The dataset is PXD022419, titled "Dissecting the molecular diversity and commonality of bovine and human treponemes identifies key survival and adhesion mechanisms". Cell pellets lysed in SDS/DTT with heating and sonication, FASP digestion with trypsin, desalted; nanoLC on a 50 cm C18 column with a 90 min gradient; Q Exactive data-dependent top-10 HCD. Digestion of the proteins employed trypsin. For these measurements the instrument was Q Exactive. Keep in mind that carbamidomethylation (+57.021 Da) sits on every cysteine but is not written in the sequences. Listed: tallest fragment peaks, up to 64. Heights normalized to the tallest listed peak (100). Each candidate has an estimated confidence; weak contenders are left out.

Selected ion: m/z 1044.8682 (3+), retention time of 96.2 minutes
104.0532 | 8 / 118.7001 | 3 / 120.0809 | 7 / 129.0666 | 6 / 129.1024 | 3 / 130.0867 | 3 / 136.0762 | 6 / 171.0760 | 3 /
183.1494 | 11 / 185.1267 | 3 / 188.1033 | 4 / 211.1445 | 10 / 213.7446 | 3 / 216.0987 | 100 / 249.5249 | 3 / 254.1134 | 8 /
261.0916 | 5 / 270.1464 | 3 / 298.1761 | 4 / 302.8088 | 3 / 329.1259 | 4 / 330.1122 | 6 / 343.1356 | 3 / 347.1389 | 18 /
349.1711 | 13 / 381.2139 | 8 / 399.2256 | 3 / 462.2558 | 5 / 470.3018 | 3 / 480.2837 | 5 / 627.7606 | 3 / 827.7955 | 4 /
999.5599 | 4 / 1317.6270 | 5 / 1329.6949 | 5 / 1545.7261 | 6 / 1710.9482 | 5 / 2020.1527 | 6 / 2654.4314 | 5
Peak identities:
349.1711,y3 +SDK
462.2558,y4 +I
1317.6270,y11
1545.7261,y13 +LD
216.0987,b2 +TN
347.1389,b3 +M
129.1024,y1-H2O
130.0867,y1-NH3
329.1259,b3-H2O
330.1122,b3-NH3
188.1033,a2
183.1494,int PL-CO
185.1267,int LA
211.1445,int PL
261.0916,int ME
298.1761,int PLS
399.2256,int PLST
104.0532,immonium M
120.0809,immonium F
136.0762,immonium Y
Peptide call: TNMEPLSTVFGILAILDKNDFYSTISDK, 60%